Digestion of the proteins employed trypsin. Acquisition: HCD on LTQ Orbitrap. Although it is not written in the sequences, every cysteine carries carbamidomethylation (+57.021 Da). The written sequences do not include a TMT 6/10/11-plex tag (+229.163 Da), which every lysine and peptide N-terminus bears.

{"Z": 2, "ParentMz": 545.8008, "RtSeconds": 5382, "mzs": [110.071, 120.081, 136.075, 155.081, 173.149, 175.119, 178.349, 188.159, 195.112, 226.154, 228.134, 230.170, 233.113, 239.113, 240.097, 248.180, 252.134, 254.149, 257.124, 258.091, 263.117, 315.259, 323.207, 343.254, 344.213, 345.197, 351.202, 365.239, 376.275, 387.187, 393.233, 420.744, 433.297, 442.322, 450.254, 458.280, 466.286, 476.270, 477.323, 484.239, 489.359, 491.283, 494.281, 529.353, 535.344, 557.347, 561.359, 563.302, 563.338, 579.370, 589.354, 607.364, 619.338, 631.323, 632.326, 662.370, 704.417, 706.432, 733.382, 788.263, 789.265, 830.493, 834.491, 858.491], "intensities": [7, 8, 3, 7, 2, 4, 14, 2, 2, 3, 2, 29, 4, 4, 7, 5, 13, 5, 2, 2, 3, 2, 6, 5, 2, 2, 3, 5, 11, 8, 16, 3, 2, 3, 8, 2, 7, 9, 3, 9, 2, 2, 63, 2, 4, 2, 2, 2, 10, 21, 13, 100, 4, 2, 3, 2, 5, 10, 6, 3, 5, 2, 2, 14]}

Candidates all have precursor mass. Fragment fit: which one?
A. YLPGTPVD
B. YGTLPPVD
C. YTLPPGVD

C, namely YTLPPGVD.

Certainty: probable, 95%
Fragment annotation: y2 at 233.113, y4 at 387.187, y5 at 484.239, b1 at 393.233, b2 at 494.281, b3 at 607.364, b4 at 704.417, b6 at 858.491, b2-H2O at 476.270, b3-H2O at 589.354, a1 at 365.239, a2 at 466.286, a3 at 579.370, a6 at 830.493, internal-PG at 155.081, internal-PP at 195.112, internal-PPG at 252.134, internal-PGV at 254.149, internal-PPGV at 351.202, immonium Y at 136.075, whole tag at 230.170